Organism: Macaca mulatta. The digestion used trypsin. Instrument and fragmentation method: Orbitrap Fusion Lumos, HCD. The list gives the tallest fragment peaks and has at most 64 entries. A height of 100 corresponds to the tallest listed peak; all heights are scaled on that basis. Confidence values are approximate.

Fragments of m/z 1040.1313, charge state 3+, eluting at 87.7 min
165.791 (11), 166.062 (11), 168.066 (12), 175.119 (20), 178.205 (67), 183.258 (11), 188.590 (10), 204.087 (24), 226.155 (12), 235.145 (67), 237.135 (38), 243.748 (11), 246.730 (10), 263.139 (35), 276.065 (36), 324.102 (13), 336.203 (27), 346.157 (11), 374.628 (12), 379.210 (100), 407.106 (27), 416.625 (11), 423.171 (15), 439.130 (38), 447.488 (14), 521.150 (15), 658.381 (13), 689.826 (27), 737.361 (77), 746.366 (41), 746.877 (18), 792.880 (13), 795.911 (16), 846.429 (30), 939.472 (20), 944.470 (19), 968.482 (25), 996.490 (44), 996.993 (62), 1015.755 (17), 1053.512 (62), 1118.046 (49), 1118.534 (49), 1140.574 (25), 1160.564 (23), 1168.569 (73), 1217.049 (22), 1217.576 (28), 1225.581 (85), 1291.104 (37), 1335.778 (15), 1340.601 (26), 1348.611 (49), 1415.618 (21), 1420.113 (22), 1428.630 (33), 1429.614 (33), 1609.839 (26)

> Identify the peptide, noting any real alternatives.
VYC[+57.0215]DMNTENGGWTVIQNRQDGSVDFGR
Confidence: very strong, 99%

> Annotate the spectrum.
[(175.119, "y1"), (235.145, "a2"), (263.139, "b2"), (276.065, "internal C[+57.0215]D"), (324.102, "internal YC[+57.0215]"), (379.210, "y3"), (407.106, "internal C[+57.0215]DM"), (423.171, "b3"), (439.130, "internal YC[+57.0215]D"), (521.150, "internal C[+57.0215]DMN"), (689.826, "y12++"), (737.361, "y7"), (746.366, "y13++"), (795.911, "y14++"), (846.429, "y15++"), (939.472, "y16++"), (996.490, "y18++"), (996.993, "y18++ isotope"), (1053.512, "y19++"), (1118.046, "y20++"), (1118.534, "y10-H2O"), (1168.569, "y21++"), (1225.581, "y22++"), (1291.104, "y23++"), (1348.611, "y24++"), (1420.113, "y25-NH3++"), (1428.630, "y25++")]

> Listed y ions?
y1, y3, y7, y12, y13, y14, y15, y16, y18, y19, y20, y21, y22, y23, y24 and y25.

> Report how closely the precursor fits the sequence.
The calculated m/z is 1040.1296, so the error is +1.7 ppm.